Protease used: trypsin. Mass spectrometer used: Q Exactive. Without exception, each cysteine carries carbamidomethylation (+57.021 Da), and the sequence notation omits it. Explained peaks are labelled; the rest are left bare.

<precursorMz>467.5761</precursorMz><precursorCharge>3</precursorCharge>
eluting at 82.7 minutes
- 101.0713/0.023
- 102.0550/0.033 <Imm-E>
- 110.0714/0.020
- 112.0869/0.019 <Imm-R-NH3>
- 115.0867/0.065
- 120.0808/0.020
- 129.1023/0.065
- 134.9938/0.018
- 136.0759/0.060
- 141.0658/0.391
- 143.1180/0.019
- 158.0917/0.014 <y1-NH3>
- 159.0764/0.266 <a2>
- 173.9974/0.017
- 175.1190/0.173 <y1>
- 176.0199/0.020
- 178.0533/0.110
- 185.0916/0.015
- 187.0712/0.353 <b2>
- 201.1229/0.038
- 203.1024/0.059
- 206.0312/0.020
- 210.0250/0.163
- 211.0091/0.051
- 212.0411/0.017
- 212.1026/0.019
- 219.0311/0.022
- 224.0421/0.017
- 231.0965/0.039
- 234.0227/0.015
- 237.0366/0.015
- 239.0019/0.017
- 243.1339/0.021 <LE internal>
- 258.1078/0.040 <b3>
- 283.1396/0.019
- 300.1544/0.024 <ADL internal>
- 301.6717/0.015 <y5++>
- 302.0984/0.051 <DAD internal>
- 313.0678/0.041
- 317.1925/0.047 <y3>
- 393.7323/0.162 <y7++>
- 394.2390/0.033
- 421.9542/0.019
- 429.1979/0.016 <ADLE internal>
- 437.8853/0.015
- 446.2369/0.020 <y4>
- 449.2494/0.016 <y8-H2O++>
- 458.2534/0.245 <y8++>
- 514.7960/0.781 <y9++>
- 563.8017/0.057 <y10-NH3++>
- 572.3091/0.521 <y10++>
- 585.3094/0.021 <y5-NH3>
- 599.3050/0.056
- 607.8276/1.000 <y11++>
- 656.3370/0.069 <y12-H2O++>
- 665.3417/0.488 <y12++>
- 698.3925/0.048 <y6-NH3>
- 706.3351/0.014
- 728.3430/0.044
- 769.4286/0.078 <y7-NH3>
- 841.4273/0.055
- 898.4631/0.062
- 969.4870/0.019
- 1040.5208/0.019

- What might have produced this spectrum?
  #1 ADADLEALREAAR 99%

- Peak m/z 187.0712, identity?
  m/z 187.0712 represents b2, namely the first 2 residues (AD), charge 1+.

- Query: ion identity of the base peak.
  m/z 607.8276, ion y11++, the last 11 residues (ADLEALREAAR), charge 2+.

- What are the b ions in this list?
  b2 and b3.